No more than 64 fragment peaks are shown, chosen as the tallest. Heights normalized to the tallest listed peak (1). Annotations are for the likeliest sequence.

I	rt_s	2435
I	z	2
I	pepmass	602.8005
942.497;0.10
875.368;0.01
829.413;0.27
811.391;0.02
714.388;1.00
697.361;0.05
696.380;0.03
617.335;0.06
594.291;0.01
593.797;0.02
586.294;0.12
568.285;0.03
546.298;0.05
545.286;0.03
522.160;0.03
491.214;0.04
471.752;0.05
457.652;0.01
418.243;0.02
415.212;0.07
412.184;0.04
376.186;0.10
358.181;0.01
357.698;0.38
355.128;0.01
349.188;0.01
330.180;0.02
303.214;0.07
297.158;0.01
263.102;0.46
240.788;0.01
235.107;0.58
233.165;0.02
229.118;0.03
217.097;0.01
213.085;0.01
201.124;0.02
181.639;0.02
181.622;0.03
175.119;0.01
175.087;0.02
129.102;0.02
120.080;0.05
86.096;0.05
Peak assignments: 303.214 is y2 +RK, 418.243 is y3 +D, 546.298 is y4 +Q, 617.335 is y5 +A, 714.388 is y6 +P, 357.698 is y6 2+, 829.413 is y7 +D, 415.212 is y7 2+, 942.497 is y8 +L, 471.752 is y8 2+, 545.286 is y9 2+ +F, 263.102 is b2 +DF, 376.186 is b3 +L, 491.214 is b4 +D, 129.102 is y1-H2O, 696.380 is y6-H2O, 697.361 is y6-NH3, 349.188 is y6-NH3 2+, 235.107 is a2, 593.797 is p-H2O 2+, 594.291 is p-NH3 2+, 201.124 is int. LD-CO, 213.085 is int. DP, 229.118 is int. LD, 412.184 is int. DPAQ, 568.285 is int. PAQDR, 86.096 is Imm-L/I, 120.080 is Imm-F
Leading candidate: DFLDPAQDRK
Estimated probability: 0.99
Modified residues: none
Molecular formula: C52H81N15O18
Theoretical neutral mass: 1203.5884 Da
Precursor error: -1.6 ppm
Matched intensity: 91%
Bond coverage: 8 of 9
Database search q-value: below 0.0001
Observed mass: 1203.586 Da

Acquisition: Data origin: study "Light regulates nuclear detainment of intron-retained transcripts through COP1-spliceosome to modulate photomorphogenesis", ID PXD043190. The sample was prepared from Arabidopsis thaliana. Conditions of this sample: genotype: DCS1 overexpression (YFP tag); treatment: immunoprecipitation bait DCS1 (YFP tag). Cleaved with trypsin. Fragment spectra were generated by HCD and measured on Orbitrap Fusion.